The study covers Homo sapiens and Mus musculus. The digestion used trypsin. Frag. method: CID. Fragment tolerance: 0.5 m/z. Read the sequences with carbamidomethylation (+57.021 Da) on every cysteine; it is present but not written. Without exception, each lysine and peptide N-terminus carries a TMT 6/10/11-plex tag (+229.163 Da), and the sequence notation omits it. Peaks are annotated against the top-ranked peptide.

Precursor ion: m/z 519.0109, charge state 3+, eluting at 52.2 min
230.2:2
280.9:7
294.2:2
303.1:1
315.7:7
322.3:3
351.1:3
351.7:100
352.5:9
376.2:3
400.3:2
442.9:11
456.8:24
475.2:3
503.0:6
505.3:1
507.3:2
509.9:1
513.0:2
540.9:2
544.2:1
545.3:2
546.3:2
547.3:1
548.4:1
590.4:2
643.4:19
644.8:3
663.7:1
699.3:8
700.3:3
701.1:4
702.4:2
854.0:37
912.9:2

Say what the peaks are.
- y1, 376.2
- y2, 475.2
- y3, 546.3
- y4, 643.4
- y4++, 322.3
- b1++, 294.2
- b2, 702.4
- b2++, 351.7
- b3++, 400.3
- b4++, 456.8

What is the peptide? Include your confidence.
KDPLPAVK 0.99

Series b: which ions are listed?
b1, b2, b3 and b4.

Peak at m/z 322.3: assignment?
m/z 322.3 is y4++: the last 4 residues (PAVK), charge 2+.